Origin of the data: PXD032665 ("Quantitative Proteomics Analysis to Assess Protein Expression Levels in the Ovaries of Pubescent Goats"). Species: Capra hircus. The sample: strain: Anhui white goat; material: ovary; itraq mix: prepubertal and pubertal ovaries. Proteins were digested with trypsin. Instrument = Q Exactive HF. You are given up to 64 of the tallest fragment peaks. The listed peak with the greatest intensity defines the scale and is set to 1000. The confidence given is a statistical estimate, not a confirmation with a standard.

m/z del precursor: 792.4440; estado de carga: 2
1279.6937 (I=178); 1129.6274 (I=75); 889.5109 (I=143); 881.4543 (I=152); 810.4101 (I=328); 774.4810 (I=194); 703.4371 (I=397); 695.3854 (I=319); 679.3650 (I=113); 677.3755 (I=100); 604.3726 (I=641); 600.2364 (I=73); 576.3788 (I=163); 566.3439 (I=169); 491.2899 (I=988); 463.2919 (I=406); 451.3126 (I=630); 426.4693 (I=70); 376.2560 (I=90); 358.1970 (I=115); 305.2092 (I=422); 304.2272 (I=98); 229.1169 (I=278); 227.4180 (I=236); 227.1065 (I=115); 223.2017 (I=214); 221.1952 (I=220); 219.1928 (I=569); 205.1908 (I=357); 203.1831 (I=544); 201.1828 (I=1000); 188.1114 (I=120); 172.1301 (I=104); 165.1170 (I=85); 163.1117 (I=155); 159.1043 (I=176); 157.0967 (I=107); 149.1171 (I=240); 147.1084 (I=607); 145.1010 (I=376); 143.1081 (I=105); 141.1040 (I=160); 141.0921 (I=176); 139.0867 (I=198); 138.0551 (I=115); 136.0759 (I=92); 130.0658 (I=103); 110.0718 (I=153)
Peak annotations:
m/z 451.3126: y(1) +K[iTRAQ8plex]
m/z 566.3439: y(2) +D
m/z 695.3854: y(3) +E
m/z 810.4101: y(4) +N[Deamidated]
m/z 881.4543: y(5) +A
m/z 491.2899: b(1) +[iTRAQ8plex]-W
m/z 604.3726: b(2) +L
m/z 703.4371: b(3) +V
m/z 774.4810: b(4) +A
m/z 889.5109: b(5) +N[Deamidated]
m/z 677.3755: y(3)-H2O
m/z 463.2919: a(1)
m/z 576.3788: a(2)
m/z 305.2092: whole tag
Rank 1: [iTRAQ8plex]-WLVAN[Deamidated]EDK[iTRAQ8plex]
Conf.: confident
Alternative assignments: none close
Modifications: an iTRAQ 8-plex tag on the N-terminus, deamidation on N5 and an iTRAQ 8-plex tag on K8; Mass error: -5.2 ppm; Backbone bonds with an ion: 7 of 7; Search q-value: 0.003; Observed mass: 1582.873 Da